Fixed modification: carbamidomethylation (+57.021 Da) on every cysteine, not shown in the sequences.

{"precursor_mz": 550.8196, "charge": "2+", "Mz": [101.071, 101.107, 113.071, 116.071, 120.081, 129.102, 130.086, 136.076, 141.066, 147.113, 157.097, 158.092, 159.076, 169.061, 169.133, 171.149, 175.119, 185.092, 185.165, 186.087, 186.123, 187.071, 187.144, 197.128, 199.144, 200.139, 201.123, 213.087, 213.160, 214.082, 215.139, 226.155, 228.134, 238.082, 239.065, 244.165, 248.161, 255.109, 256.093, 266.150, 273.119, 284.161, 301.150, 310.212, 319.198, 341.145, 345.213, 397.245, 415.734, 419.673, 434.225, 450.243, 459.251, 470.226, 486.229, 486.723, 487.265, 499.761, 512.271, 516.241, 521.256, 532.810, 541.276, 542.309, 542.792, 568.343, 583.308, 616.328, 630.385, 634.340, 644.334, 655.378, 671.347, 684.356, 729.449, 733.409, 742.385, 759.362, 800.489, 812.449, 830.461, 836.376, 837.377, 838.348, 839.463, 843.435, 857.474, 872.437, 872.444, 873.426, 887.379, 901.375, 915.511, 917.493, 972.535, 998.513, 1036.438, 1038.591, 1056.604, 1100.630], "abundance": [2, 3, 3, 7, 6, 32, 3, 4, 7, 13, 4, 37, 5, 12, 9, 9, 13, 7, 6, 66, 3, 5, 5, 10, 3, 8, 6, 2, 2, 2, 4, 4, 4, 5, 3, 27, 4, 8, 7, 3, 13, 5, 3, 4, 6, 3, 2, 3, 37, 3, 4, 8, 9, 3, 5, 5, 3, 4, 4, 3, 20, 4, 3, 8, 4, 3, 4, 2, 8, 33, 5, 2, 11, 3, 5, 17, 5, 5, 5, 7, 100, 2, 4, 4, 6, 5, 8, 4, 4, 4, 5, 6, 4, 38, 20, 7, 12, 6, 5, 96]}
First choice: KDQVEAVIAK (0.90)
Error: +0.8 ppm | Share of listed intensity explained: 21% | Backbone bonds with an ion: 4 of 9 | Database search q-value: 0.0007 | Protein: Nitrogen regulatory protein P-II homolog isoform X1 (LOC107761932, A0A1S3X756) | Location: 138-147
Fragment matches: y1 147.113, y6 630.385, y7 729.449, y9 972.535, y1-18 129.102, y1-17 130.086, y2-18 200.139, y2-17 201.123, a1 101.107, precursor-17^2+ 542.309, precursor 1100.630, immonium Q 101.071

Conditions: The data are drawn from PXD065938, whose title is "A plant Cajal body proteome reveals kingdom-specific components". Origin (species): Nicotiana benthamiana. Sample details: material: leaf nuclear fractions and isolated Cajal bodies; extract: fluorescence-activated sorted nuclei and particles, crosslink reversed; method: label-free, Orbitrap Exploris 480, top20 HCD; pooled peak list. Proteolysis: trypsin. Multiply charged fragments may be listed at their singly charged m/z, since the data were charge-deconvoluted.